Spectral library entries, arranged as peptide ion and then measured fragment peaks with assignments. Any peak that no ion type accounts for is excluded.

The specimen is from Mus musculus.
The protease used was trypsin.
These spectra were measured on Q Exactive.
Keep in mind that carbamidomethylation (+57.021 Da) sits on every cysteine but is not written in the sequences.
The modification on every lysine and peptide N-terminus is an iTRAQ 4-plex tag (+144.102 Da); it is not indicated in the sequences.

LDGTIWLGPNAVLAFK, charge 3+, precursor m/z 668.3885
120.081 ... 95 (F immonium)
127.087 ... 44 (internal-GP-CO)
145.109 ... 109 (whole tag)
155.082 ... 57 (internal-GP)
159.092 ... 408 (W immonium)
184.108 ... 78 (internal-PN-CO)
185.165 ... 37 (internal-VL-CO)
212.103 ... 327 (internal-PN)
213.160 ... 42 (internal-VL)
258.193 ... 55 (b1)
269.124 ... 167 (internal-GPN)
283.140 ... 355 (internal-PNA)
284.197 ... 40 (internal-AVL)
285.156 ... 39 (internal-NAV)
291.215 ... 643 (y1)
340.162 ... 249 (internal-GPNA)
373.220 ... 135 (b2)
382.208 ... 98 (internal-LGPN)
430.242 ... 60 (b3)
438.283 ... 916 (y2)
503.295 ... 85 (a4)
509.321 ... 901 (y3)
513.279 ... 569 (b4-H2O)
531.290 ... 577 (b4)
616.380 ... 148 (a5)
622.405 ... 1000 (y4)
626.364 ... 437 (b5-H2O)
644.374 ... 967 (b5)
721.474 ... 325 (y5)
792.511 ... 141 (y6)
802.459 ... 176 (a6)
830.454 ... 465 (b6)
906.555 ... 79 (y7)
943.538 ... 274 (b7)
1000.559 ... 214 (b8)
1003.607 ... 80 (y8)
1060.629 ... 98 (y9)
ID confidence: 99%

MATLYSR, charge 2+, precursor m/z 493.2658
112.087 ... 66 (R-NH3 immonium)
136.076 ... 341 (Y immonium)
145.108 ... 372 (whole tag)
158.092 ... 205 (y1-NH3)
173.092 ... 25 (internal-AT)
175.119 ... 538 (y1)
187.144 ... 34 (internal-TL-CO)
215.139 ... 56 (internal-TL)
223.108 ... 30 (internal-YS-CO)
245.124 ... 254 (y2-NH3)
248.154 ... 137 (a1)
251.103 ... 67 (internal-YS)
262.151 ... 80 (y2)
268.165 ... 157 (internal-ATL-H2O)
276.150 ... 179 (b1)
286.176 ... 28 (internal-ATL)
347.187 ... 61 (b2)
378.200 ... 30 (internal-TLY)
408.187 ... 273 (y3-NH3)
420.238 ... 33 (a3)
425.214 ... 153 (y3)
430.223 ... 269 (b3-H2O)
448.235 ... 251 (b3)
484.261 ... 107 (parent-H2O++)
521.272 ... 49 (y4-NH3)
533.323 ... 78 (a4)
538.298 ... 161 (y4)
543.308 ... 147 (b4-H2O)
561.318 ... 263 (b4)
621.335 ... 28 (y5-H2O)
639.347 ... 268 (y5)
692.373 ... 90 (y6-H2O)
696.388 ... 38 (a5)
710.383 ... 1000 (y6)
724.383 ... 47 (b5)
ID confidence: 99%

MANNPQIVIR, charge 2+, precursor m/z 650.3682
145.109 ... 606 (whole tag)
158.092 ... 116 (y1-NH3)
175.119 ... 788 (y1)
185.165 ... 56 (internal-IV-CO)
213.160 ... 60 (internal-IV)
226.119 ... 395 (internal-PQ)
248.155 ... 209 (a1)
271.176 ... 112 (y2-NH3)
276.150 ... 297 (b1)
288.203 ... 133 (y2)
339.202 ... 282 (internal-PQI)
340.161 ... 64 (internal-NPQ)
347.187 ... 95 (b2)
387.271 ... 141 (y3)
433.236 ... 70 (a3)
438.271 ... 186 (internal-PQIV)
461.231 ... 305 (b3)
500.356 ... 138 (y4)
547.278 ... 114 (a4)
558.246 ... 82 (b4-NH3)
575.273 ... 586 (b4)
628.413 ... 75 (y5)
641.858 ... 143 (parent-NH3++)
672.326 ... 57 (b5)
708.440 ... 92 (y6-NH3)
725.467 ... 1000 (y6)
800.385 ... 235 (b6)
822.491 ... 91 (y7-NH3)
839.511 ... 289 (y7)
913.466 ... 96 (b7)
936.528 ... 90 (y8-NH3)
953.553 ... 328 (y8)
1007.567 ... 75 (y9-NH3)
1024.590 ... 935 (y9)
ID confidence: 99%

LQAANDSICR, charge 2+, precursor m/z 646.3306
112.087 ... 72 (R-NH3 immonium)
133.043 ... 72 (C(cam) immonium)
145.108 ... 852 (whole tag)
158.092 ... 111 (y1-NH3)
175.119 ... 627 (y1)
230.198 ... 226 (a1)
258.193 ... 326 (b1)
318.122 ... 357 (y2-NH3)
335.150 ... 96 (y2)
358.258 ... 84 (a2)
386.251 ... 270 (b2)
448.233 ... 62 (y3)
457.289 ... 287 (b3)
528.327 ... 163 (b4)
535.266 ... 1000 (y4)
637.818 ... 89 (parent-NH3++)
642.370 ... 64 (b5)
650.293 ... 113 (y5)
747.310 ... 111 (y6-NH3)
757.399 ... 149 (b6)
764.338 ... 198 (y6)
826.416 ... 69 (b7-H2O)
835.374 ... 330 (y7)
844.429 ... 104 (b7)
906.411 ... 679 (y8)
1016.459 ... 164 (y9-H2O)
1017.443 ... 473 (y9-NH3)
1034.467 ... 699 (y9)
ID confidence: 99%